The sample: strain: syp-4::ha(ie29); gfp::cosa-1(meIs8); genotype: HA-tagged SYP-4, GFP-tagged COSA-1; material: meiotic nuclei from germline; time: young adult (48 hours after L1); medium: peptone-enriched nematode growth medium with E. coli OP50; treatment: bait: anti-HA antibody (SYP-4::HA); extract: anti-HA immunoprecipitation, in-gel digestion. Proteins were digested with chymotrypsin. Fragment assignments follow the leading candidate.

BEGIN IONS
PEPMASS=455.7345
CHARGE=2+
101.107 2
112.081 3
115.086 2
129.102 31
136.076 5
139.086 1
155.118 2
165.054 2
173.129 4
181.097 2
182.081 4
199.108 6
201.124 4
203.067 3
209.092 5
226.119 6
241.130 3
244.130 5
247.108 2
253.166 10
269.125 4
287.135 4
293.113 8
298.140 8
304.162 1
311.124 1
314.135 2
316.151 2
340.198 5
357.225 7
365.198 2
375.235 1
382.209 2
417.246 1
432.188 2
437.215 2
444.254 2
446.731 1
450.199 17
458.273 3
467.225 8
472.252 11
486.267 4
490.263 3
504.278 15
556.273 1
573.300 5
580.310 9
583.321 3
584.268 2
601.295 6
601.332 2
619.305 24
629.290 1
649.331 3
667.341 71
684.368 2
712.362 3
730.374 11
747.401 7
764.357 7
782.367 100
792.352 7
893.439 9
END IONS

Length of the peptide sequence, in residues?
7 amino acid residues.

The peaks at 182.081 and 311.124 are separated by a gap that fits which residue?
Difference 129.043, in line with glutamate (E) (residue mass 129.043).

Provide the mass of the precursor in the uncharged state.
The calculation (m/z − 1.00728) × 2 returns 909.454 Da.

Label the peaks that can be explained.
182.081 -> y1 +Y, 311.124 -> y2 +E, 467.225 -> y3 +R, 580.310 -> y4 +L, 667.341 -> y5 +S, 782.367 -> y6 +D, 244.130 -> b2 +KD, 365.198 -> b6++, 293.113 -> y2-H2O, 450.199 -> y3-NH3, 649.331 -> y5-H2O, 764.357 -> y6-H2O, 226.119 -> b2-H2O, 314.135 -> b3-NH3, 583.321 -> b5-NH3, 712.362 -> b6-NH3, 101.107 -> a1, 446.731 -> precursor-H2O++, 173.129 -> SL-CO internal, 201.124 -> SL internal, 203.067 -> DS internal, 298.140 -> DSL-H2O internal, 316.151 -> DSL internal, 357.225 -> SLR internal, 472.252 -> DSLR internal, 486.267 -> SLRE internal, 136.076 -> imm(Y)

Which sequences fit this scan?
KDSLREY (secure)

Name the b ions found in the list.
b2 and b6.

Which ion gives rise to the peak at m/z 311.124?
The peak at m/z 311.124 belongs to y2, i.e. the last 2 residues (EY), charge 1+.

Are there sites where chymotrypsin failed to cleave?
The count is 1, after L4.

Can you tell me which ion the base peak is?
m/z 782.367: y6, the last 6 residues (DSLREY), charge 1+.